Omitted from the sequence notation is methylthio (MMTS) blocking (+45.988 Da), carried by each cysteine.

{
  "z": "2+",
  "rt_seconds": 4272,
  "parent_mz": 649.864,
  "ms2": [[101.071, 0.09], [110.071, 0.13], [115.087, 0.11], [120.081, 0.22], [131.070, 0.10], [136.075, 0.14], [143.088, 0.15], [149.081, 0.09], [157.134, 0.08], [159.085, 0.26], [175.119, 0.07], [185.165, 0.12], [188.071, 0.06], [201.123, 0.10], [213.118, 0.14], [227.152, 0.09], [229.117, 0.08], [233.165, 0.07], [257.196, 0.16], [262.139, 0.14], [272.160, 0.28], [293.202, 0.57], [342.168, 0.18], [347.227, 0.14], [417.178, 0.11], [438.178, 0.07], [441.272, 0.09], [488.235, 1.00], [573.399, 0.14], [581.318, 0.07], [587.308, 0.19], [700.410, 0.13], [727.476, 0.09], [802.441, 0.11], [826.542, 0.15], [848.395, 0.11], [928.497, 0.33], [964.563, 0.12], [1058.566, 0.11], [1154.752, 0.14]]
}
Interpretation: TGLVDLLVPEDK [strong]
Mods: none | Formula: C58H99N13O20 | Calculated monoisotopic mass: 1297.7129 Da | Matched intensity: 31% | Bond coverage: 5 of 11 | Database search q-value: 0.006 | Order taken from the database: T1-L3, D5-L7, P9-E10, D11-K12
Fragment annotation: 488.235 [y4]; 928.497 [y8]; 272.160 [b3]; 587.308 [y5]; 262.139 [y2]; 441.272 [LVDL internal]

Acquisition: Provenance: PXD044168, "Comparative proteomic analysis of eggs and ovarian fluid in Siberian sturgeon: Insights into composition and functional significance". Organism(s): Acipenser baerii. Protease for the digest: trypsin. Spectra from Orbitrap Exploris 480.